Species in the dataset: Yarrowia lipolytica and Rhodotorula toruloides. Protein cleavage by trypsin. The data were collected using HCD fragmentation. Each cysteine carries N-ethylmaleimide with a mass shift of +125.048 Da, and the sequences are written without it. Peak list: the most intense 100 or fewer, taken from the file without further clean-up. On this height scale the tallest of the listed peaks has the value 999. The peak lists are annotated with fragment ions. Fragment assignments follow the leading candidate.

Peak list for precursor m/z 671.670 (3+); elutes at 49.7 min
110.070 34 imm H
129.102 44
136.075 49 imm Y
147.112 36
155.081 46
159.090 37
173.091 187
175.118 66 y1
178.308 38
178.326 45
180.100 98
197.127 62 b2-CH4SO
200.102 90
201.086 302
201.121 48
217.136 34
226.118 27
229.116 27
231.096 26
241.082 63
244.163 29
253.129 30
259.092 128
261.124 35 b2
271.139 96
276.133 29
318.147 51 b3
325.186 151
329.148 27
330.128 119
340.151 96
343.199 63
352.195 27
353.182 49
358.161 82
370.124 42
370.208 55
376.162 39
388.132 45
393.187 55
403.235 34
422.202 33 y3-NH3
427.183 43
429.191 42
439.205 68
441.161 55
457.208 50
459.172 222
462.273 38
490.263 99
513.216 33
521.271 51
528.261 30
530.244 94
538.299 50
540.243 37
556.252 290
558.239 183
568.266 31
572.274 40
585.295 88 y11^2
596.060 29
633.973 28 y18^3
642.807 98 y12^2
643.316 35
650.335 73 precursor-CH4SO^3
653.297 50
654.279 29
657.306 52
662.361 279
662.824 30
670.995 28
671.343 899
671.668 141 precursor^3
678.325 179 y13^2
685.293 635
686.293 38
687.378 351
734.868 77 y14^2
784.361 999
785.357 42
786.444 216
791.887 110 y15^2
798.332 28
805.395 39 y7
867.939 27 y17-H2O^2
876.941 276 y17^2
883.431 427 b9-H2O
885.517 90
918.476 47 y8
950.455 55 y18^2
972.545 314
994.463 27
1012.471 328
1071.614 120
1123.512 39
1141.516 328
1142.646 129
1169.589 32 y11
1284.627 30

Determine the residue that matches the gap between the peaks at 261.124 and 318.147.
Here the gap is 57.023, a match for glycine (G) with its residue mass of 57.021.

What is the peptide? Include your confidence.
IM[Oxidation]GLNLADGGHLTHGAYTR
How sure: 99%
Could also be: none in contention